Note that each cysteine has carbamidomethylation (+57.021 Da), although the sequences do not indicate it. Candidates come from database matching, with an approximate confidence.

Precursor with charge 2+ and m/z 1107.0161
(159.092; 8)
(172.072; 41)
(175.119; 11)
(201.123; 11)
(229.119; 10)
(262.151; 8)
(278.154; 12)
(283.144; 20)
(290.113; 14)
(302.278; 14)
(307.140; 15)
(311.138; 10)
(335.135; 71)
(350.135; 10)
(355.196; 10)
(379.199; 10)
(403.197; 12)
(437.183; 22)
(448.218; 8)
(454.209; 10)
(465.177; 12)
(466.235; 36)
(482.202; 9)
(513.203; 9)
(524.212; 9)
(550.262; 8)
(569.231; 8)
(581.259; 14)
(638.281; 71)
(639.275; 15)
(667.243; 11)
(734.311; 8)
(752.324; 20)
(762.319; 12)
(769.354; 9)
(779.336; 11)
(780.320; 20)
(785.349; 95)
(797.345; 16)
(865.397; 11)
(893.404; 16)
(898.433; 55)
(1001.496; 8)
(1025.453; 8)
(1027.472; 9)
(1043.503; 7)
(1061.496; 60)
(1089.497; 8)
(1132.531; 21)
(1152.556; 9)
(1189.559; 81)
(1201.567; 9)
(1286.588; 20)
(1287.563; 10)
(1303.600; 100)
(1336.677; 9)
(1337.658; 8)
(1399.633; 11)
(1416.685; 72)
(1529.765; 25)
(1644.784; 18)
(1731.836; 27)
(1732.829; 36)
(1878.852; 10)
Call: GNYFSDLLNGAYIFGDSTMK
Probability correct: 0.99
Other candidates: -
Chemical formula: C100H145N23O32S
Monoisotopic mass: 2212.0147 Da
Mass error: +1.3 ppm
Matched intensity: 77%
Backbone bonds with an ion: 17 of 19
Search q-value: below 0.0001
From protein: Glucose sorbosone dehydrogenase (Esi_0576_0011, D7G4P3)
Location: 491-510
Taxon: Ectocarpus siliculosus
Observed mass: 2212.018 Da
Peaks accounted for:
ion	m/z
y2	278.154
y3	379.199
y4	466.235
y5	581.259
y6	638.281
y7	785.349
y8	898.433
y9	1061.496
y10	1132.531
y11	1189.559
y12	1303.600
y13	1416.685
y14	1529.765
y15	1644.784
y16	1731.836
b2	172.072
b3	335.135
b4	482.202
b5	569.231
b7	797.345
y4-18	448.218
b4-17	465.177
b6-17	667.243
b7-18	779.336
b7-17	780.320
b8-17	893.404
a3	307.140
a4	454.209
a7	769.354
int DL-28	201.123
int DL	229.119
int YF-28	283.144
int YF	311.138
int FSD	350.135
y16 M+1	1732.829

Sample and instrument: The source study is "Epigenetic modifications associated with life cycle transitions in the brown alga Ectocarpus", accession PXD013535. The sample was sourced from Ectocarpus siliculosus. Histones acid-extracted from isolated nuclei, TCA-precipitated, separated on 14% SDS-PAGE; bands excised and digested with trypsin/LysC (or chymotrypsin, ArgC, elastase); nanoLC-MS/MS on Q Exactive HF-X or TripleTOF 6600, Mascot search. Recorded for this sample: strain: Ec32; material: histones from isolated nuclei; extract: acid-extracted histones, SDS-PAGE gel band, protease digest. Digested with trypsin. Instrument = Q Exactive HF-X; fragmentation = HCD.